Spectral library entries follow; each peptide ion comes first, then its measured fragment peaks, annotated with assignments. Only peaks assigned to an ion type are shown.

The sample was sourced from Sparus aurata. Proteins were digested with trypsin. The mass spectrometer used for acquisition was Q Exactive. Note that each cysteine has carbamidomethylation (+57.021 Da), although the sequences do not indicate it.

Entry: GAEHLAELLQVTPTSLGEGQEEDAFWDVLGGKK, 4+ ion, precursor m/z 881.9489
242.149 19 int LQ
389.248 26 y(4)
411.209 11 b(8)^2
467.751 18 b(9)^2
502.332 23 y(5)
508.250 17 b(5)
531.780 19 b(10)^2
579.286 16 b(6)
601.400 20 y(6)
631.837 13 b(12)^2
708.327 39 b(7)
716.426 20 y(7)
821.411 100 b(8)
902.505 27 y(8)
932.934 19 y(17)^2
934.498 56 b(9)
1032.992 19 y(19)^2
1049.574 16 y(9)
1062.552 47 b(10)
1083.513 10 y(20)^2
1120.610 21 y(10)
1123.522 14 y(21)-NH3^2
1132.042 90 y(21)^2
1161.628 11 b(11)
1182.566 21 y(22)^2
1235.638 14 y(11)
1364.679 12 y(12)
1493.716 12 y(13)
1678.795 16 y(15)
1864.860 14 y(17)
1865.864 17 y(17) M+1
Reliability: very likely

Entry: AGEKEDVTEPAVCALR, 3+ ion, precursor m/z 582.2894
129.065 6 b(2)
141.102 18 int PA-CO
169.096 27 int PA
173.128 12 int VT-CO
175.118 13 y(1)
201.122 10 int VT
288.202 8 y(2)
359.238 9 y(3)
393.716 51 y(7)^2
519.269 41 y(4)
618.336 46 y(5)
630.269 19 b(6)
689.373 39 y(6)
729.338 23 b(7)
786.425 100 y(7)
812.375 15 b(8)-H2O
830.385 11 b(8)
915.470 7 y(8)
941.422 5 b(9)-H2O
959.426 16 b(9)
Reliability: near certain

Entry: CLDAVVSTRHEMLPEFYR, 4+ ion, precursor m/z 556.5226
175.118 36 y(1)
187.070 11 int DA
199.106 12 int PE-CO
201.122 26 int LD-CO
227.101 12 int PE
229.117 16 int LD
246.126 55 a(2)
274.120 16 b(2)
356.175 46 y(5)^2
389.146 29 b(3)
423.538 13 b(11)^3
460.182 16 b(4)
485.248 29 y(3)
614.289 28 y(4)
634.801 26 b(11)^2
711.342 100 y(5)
783.371 23 y(12)^2
805.385 12 b(14)^2
832.910 19 y(13)^2
Reliability: near certain